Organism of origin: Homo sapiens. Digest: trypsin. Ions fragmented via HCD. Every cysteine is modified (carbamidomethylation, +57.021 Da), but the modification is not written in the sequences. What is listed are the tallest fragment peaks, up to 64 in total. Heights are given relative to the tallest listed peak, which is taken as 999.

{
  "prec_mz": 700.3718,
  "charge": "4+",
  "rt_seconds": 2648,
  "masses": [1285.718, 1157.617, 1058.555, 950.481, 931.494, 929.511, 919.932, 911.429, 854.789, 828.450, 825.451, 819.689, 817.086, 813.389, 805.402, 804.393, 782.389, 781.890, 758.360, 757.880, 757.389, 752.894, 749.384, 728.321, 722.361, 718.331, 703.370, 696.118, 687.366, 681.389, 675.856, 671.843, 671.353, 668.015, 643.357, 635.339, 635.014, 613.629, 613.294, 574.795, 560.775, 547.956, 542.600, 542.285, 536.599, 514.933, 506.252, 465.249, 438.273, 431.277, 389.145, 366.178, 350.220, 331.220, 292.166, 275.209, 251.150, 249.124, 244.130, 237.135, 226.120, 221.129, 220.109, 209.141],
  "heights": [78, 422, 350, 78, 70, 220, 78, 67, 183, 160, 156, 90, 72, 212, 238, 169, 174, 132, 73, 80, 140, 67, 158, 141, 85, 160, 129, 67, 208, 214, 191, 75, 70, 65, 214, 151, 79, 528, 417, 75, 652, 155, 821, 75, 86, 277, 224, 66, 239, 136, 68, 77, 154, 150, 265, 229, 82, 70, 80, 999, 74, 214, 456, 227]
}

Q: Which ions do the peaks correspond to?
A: y2 (275.209), y3 (438.273), y6 (681.389), y7 (828.450), y8 (929.511), y9 (1058.555), y10 (1157.617), y11 (1285.718), y11 2+ (643.357), y21 3+ (817.086), y22 3+ (854.789), b2 (237.135), b3 (350.220), b4 (465.249), b10 2+ (574.795), b13 2+ (757.389), b14 3+ (547.956), y12-NH3 2+ (703.370), y16-NH3 2+ (931.494), a2 (209.141), precursor-NH3 4+ (696.118), SGV-H2O internal (226.120), SGV internal (244.130), HLD internal (366.178)

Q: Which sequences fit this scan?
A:
#1 VHLDKAQQNNVEHKVETFSGVYKK 0.99

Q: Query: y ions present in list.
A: y2, y3, y6, y7, y8, y9, y10, y11, y21 and y22.

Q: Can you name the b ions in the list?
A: b2, b3, b4, b10, b13 and b14.